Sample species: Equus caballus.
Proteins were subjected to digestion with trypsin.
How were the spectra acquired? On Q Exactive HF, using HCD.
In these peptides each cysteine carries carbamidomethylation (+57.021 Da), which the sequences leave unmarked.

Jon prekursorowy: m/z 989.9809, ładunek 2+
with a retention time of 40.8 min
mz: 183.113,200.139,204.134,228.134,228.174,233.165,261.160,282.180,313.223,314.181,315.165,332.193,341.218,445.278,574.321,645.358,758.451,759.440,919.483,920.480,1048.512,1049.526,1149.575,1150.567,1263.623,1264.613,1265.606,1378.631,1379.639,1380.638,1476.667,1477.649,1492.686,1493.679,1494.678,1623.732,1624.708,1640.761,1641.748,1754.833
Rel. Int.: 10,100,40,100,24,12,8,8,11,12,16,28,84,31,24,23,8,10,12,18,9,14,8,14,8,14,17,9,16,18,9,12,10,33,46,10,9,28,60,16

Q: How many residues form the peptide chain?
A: The peptide has 17 residues.

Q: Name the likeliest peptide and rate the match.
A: NLLFNDNTECLAELQGK
ID confidence: 99%
Runners-up: none close

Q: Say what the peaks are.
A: a2 = 200.139, b2 = 228.134, b3 = 341.218, y2 = 204.134, y4 = 445.278, y3 = 332.193, y5 = 574.321, y6 = 645.358, y3-NH3 = 315.165, y3-H2O = 314.181, internal LF-CO = 233.165, a3 = 313.223, internal LF = 261.160